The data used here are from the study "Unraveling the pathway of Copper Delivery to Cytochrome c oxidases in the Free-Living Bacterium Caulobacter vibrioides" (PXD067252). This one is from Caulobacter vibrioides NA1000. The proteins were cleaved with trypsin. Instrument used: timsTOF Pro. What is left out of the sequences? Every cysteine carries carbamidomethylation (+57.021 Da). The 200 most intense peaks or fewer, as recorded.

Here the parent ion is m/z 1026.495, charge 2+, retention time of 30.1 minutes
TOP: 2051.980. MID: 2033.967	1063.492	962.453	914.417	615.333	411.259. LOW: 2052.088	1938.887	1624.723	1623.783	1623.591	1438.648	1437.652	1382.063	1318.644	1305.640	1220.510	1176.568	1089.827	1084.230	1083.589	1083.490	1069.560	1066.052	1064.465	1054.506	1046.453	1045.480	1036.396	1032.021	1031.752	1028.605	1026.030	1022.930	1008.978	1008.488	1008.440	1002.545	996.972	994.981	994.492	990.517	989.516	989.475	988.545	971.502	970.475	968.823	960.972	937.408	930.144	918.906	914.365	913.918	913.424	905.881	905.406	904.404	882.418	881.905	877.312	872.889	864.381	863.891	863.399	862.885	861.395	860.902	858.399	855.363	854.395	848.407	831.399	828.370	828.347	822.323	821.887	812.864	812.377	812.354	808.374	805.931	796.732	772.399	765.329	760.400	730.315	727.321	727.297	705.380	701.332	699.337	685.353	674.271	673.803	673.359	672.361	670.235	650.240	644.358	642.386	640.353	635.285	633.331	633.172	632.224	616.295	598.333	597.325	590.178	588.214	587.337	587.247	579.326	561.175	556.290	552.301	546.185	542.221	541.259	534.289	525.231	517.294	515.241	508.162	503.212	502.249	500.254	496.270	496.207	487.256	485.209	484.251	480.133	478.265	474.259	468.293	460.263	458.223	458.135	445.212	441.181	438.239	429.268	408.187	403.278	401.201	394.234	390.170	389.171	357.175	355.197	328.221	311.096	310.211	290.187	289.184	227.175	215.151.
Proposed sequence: IITTGEGGM[+15.9949]ITTNDDDLAAK
Assignment confidence: 99%
Theoretical neutral mass: 2050.9729 Da; Intensity explained: 58%; Bond coverage: 13 of 19; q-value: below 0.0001; From protein: GDP-perosamine synthase (per, Q9A9H3); Residues: 187-206; Species: Caulobacter vibrioides; Stretches of unproven order: G5-E6, G8-M9, D16-L17, A18-K20
Fragment ions: b2 (227.175), y3 (289.184), b3-H2O (310.211), b3 (328.221), b4-H2O (411.259), b4 (429.268), y5 (517.294), a6 (587.337), b6-H2O (597.325), b6 (615.333), a7 (644.358), b7 (672.361), b7 13C (673.359), y7-NH3 (730.315), y16²⁺ (812.354), b9-H2O (858.399), y8 (861.395), y17²⁺ (862.885), y18-H2O²⁺ (904.404), y18²⁺ (913.424), y18²⁺ 13C (913.918), y18²⁺ 13C2 (914.417), y9 (962.453), b10-H2O (971.502), b10 (989.516), b10 13C (990.517), p-CH4SO²⁺ (994.492), y10-H2O (1045.480), y10-NH3 (1046.453), y10 (1063.492), y11 (1176.568), b13 (1305.640), y14 (1437.652), y14 13C (1438.648), y19 (1938.887), p (2051.980)